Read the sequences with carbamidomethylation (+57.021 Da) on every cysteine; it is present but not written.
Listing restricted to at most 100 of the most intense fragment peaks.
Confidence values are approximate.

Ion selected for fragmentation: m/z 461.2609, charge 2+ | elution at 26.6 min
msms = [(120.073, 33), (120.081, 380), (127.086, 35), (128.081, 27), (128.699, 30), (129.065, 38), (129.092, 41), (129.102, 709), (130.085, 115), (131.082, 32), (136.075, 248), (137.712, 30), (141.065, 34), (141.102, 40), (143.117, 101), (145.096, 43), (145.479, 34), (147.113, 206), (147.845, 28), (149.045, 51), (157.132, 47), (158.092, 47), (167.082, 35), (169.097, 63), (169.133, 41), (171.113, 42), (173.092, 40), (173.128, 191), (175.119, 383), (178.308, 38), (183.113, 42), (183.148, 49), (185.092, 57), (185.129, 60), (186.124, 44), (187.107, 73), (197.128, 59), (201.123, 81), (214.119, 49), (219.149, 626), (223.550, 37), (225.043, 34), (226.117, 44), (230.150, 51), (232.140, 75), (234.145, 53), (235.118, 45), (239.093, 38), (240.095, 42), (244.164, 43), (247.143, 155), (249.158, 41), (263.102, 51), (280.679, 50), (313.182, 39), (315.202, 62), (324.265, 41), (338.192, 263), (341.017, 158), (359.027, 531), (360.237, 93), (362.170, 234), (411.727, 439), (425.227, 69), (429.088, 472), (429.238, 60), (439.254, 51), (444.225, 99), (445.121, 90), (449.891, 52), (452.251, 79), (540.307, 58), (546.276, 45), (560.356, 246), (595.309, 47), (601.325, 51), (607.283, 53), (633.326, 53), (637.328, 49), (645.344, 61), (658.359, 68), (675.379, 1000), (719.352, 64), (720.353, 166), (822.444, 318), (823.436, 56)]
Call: VFDVTKGR, probability 99%
Modifications: none
Precursor error: -0.8 ppm
Intensity explained: 47%
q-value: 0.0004
Species: Homo sapiens
Order taken from the database: V4-T5
Peak annotations:
mz,ion
120.081,immonium F
158.092,y1-NH3
173.128,internal VT-CO
175.119,y1
183.113,internal VT-H2O
186.124,internal KG
201.123,internal VT
219.149,a2
230.150,internal TK
232.140,y2
247.143,b2
263.102,internal FD
280.679,y5²⁺
338.192,y6²⁺
360.237,y3
362.170,b3
411.727,y7²⁺
452.251,precursor-H2O²⁺
560.356,y5
675.379,y6
822.444,y7

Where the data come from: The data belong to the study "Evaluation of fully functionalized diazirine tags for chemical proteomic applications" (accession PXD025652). Source organism: Homo sapiens. Click to biotin-azide, streptavidin enrichment, on-bead trypsin digestion, TMT10 labeling, high-pH fractionation, nanoLC on Orbitrap Fusion Lumos with MS3 quantification. Cleavage enzyme: trypsin. Measured on Orbitrap Fusion Lumos (HCD).